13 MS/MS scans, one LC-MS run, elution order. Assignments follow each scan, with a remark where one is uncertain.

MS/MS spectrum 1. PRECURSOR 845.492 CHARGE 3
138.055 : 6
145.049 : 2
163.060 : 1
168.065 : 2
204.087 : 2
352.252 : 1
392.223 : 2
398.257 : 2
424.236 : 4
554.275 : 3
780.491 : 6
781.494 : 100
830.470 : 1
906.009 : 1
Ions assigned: -
Best match: none found

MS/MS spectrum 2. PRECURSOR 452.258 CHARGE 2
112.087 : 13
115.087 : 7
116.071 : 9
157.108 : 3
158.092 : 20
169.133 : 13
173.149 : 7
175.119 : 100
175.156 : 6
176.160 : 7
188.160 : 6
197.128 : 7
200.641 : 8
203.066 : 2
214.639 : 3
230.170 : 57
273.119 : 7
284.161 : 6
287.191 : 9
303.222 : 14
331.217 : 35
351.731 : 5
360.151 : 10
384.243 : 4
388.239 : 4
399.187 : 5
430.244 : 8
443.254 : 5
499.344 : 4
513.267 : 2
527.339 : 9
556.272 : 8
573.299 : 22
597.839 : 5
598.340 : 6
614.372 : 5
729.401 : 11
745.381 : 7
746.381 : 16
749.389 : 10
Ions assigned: -
Best match: not identified

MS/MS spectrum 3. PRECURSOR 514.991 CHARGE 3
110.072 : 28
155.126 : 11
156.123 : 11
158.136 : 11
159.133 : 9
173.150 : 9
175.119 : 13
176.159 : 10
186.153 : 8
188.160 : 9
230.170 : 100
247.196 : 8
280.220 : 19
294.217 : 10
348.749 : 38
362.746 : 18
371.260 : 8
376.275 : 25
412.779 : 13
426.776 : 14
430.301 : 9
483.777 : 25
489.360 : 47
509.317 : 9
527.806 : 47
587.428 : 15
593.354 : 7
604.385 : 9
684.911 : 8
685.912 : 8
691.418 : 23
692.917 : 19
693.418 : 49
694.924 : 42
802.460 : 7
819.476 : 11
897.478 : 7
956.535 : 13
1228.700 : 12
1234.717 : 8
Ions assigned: 376.275: y(1) | 489.360: y(2) | 604.385: y(3) | 691.418: y(4) | 819.476: y(5) | 956.535: y(6) | 587.428: b(1) | 294.217: b(1)++ | 362.746: b(2)++ | 426.776: b(3)++ | 527.806: b(5)++ | 509.317: p-NH3+++ | 110.072: H immonium | 230.170: whole tag
Best match: (tmt)-K(tmt)HQSDLK(tmt)
Match confidence: very strong
Lower-ranked matches: none close
Share of listed intensity explained: 49% | Source protein: Hematopoietic progenitor cell antigen CD34 (CD34, P28906) | Residues the ladder does not order: none

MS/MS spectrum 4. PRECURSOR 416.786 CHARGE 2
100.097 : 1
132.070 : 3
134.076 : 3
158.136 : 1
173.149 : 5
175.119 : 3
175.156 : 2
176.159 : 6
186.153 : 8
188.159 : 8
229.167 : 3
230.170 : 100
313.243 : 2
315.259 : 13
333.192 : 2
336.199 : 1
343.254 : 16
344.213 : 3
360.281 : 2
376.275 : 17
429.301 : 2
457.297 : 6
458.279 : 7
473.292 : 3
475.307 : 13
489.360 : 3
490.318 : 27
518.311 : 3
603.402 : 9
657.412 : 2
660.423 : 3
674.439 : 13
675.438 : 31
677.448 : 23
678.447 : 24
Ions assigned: -
Best match: none found

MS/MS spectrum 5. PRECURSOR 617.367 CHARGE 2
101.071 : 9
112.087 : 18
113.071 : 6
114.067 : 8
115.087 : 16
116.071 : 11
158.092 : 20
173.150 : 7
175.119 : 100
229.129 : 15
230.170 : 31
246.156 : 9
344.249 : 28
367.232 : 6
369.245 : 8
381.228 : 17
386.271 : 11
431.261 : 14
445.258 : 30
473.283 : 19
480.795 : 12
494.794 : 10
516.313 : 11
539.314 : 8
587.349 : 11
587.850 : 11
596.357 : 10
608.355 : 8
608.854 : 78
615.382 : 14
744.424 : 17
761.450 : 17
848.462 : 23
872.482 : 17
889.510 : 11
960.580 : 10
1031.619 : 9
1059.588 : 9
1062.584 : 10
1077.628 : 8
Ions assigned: 175.119: y(1) | 246.156: y(2) | 473.283: y(4) | 848.462: y(7) | 386.271: b(1) | 761.450: b(4) | 381.228: b(4)++ | 889.510: b(5) | 445.258: b(5)++ | 494.794: b(6)++ | 158.092: y(1)-NH3 | 229.129: y(2)-NH3 | 516.313: b(2)-NH3 | 615.382: b(3)-NH3 | 744.424: b(4)-NH3 | 872.482: b(5)-NH3 | 608.854: p-NH3++ | 101.071: Q immonium | 112.087: R-NH3 immonium | 230.170: whole tag
Best match: (tmt)-RFVEQVAR
Match confidence: very strong
Lower-ranked matches: none close
Share of listed intensity explained: 70% | Source protein: Collagen alpha-2(VI) chain (COL6A2, P12110) | Residues the ladder does not order: F2-E4

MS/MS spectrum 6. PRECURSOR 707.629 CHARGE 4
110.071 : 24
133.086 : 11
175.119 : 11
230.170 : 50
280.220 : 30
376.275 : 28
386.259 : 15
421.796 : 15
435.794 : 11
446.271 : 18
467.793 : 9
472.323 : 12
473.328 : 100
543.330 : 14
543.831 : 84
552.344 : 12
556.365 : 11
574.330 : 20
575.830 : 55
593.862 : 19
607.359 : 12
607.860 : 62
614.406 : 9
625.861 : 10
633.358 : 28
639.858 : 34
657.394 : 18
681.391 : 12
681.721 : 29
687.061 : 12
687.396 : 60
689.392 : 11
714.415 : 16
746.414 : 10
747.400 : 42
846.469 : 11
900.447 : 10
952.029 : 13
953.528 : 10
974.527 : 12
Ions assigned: 175.119: y(1) | 446.271: y(4) | 574.330: y(5) | 556.365: b(3) | 900.447: b(14)++ | 110.071: H immonium | 230.170: whole tag
Best match: (tmt)-NLVWNAGALHYSDEVEIIQGLTR
Match confidence: weak
Lower-ranked matches: none close

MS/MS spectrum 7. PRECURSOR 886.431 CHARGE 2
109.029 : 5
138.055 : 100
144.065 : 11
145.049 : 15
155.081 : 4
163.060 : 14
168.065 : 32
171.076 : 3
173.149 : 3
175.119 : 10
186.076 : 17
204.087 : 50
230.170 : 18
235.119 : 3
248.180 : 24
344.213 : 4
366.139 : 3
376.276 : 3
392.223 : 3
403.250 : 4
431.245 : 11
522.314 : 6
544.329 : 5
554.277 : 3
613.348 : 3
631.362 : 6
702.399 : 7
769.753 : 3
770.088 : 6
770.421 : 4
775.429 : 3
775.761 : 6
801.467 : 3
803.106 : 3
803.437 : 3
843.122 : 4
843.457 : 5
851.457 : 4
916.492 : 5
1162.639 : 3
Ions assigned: -
Best match: unassigned

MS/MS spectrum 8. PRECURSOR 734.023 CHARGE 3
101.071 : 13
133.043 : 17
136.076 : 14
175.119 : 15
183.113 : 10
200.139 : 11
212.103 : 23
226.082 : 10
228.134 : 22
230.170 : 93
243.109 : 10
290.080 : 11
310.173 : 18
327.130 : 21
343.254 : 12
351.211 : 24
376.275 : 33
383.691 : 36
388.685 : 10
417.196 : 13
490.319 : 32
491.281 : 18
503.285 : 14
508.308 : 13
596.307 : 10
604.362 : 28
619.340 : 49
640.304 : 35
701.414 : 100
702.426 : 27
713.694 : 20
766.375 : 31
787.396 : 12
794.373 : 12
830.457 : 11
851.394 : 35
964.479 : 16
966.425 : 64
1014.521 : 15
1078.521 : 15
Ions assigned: 175.119: y(1) | 640.304: y(5) | 966.425: y(8) | 491.281: b(2) | 619.340: b(3) | 766.375: b(4) | 327.130: int(PND) | 101.071: Q immonium | 136.076: Y immonium | 230.170: whole tag
Best match: (tmt)-FNQM(ox)LNQIPNDYQSSR
Match confidence: strong
Lower-ranked matches: none close
Share of listed intensity explained: 36% | Source protein: Collagen alpha-1(XII) chain (COL12A1, Q99715) | Residues the ladder does not order: F1-N2, L5-I8, P9-D11, Y12-S15

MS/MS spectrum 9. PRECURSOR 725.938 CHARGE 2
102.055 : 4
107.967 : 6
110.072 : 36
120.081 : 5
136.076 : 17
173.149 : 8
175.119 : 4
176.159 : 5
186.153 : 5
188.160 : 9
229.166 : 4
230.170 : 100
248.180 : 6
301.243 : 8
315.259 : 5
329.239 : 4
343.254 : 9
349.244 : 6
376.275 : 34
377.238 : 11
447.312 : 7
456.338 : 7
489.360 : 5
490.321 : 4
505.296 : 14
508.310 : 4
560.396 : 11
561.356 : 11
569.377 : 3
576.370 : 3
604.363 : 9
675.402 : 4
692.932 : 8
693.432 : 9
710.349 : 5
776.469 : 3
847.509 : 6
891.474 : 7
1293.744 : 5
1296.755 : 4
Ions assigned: 376.275: y(1) | 489.360: y(2) | 560.396: y(3) | 776.469: y(5) | 847.509: y(6) | 377.238: b(1) | 505.296: b(2) | 604.363: b(3) | 675.402: b(4) | 891.474: b(6) | 349.244: a(1) | 576.370: a(3) | 120.081: F immonium | 230.170: whole tag
Best match: (tmt)-FQVATDALK(tmt)
Match confidence: strong
Lower-ranked matches: none close
Share of listed intensity explained: 53% | Source protein: Nuclear mitotic apparatus protein 1 (NUMA1, Q14980) | Residues the ladder does not order: T5-D6

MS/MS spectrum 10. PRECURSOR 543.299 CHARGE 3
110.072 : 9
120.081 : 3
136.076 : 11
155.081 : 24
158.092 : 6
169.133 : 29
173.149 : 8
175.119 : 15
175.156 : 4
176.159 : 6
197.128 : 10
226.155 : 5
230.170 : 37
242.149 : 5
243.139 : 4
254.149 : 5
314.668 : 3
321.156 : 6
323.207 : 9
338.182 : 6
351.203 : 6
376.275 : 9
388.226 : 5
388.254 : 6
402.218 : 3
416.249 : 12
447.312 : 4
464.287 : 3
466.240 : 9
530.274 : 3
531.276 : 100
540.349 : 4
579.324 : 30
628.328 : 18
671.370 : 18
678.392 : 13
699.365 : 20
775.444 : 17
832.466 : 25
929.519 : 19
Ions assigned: 175.119: y(1) | 338.182: y(2) | 466.240: y(3) | 579.324: y(4) | 678.392: y(5) | 775.444: y(6) | 388.226: y(6)++ | 832.466: y(7) | 929.519: y(8) | 416.249: b(1) | 531.276: b(2) | 628.328: b(3) | 699.365: b(4) | 158.092: y(1)-NH3 | 321.156: y(2)-NH3 | 388.254: a(1) | 671.370: a(4) | 155.081: int(PG) | 169.133: int(PV-CO) | 197.128: int(PV) | 242.149: int(LQ) | 254.149: int(GPV) | 351.203: int(PGPV) | 464.287: int(PGPVL) | 136.076: Y immonium | 230.170: whole tag
Best match: (tmt)-WDPAPGPVLQYR
Match confidence: very strong
Lower-ranked matches: none close
Share of listed intensity explained: 86% | Source protein: Collagen alpha-1(XII) chain (COL12A1, Q99715) | Residues the ladder does not order: none

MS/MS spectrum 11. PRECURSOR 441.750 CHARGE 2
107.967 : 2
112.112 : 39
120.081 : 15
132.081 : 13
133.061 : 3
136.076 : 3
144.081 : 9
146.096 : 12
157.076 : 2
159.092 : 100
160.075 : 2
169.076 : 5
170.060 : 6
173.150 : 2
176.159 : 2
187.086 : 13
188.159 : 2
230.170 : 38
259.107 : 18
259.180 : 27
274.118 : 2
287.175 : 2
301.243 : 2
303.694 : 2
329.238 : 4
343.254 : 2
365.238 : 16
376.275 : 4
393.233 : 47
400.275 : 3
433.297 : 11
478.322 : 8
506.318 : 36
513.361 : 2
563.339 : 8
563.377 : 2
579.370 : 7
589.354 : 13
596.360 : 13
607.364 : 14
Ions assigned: -
Best match: not identified

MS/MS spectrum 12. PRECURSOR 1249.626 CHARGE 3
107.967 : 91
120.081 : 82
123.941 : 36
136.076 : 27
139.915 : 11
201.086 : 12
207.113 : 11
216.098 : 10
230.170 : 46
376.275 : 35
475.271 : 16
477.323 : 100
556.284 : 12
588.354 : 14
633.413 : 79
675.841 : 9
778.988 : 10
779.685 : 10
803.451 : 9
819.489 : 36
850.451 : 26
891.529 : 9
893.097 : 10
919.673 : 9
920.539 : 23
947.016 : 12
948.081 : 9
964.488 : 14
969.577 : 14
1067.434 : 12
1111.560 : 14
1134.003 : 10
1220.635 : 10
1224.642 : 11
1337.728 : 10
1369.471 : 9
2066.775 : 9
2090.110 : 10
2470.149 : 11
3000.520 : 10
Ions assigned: -
Best match: not identified

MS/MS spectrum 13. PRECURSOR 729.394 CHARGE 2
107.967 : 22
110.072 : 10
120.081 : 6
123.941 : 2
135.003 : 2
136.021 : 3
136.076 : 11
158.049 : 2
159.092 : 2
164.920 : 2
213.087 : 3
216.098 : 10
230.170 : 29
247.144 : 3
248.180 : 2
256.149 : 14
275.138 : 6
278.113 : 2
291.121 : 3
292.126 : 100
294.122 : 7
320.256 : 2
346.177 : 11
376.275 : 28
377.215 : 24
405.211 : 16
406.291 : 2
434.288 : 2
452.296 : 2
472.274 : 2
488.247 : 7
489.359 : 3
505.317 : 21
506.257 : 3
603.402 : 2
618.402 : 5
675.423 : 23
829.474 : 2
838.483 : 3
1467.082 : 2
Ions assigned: -
Best match: not identified

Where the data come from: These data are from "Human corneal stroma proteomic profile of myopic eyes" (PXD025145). The sample was prepared from Homo sapiens. Recorded for this sample: run type: fraction series; material: corneal stroma tissue (surgical lenticule); clinical group: myopia; tmt channels: low myopia (3 pools) and high myopia (3 pools); fraction: fraction 11. Protease: trypsin. Instrument = Q Exactive; fragmentation = HCD.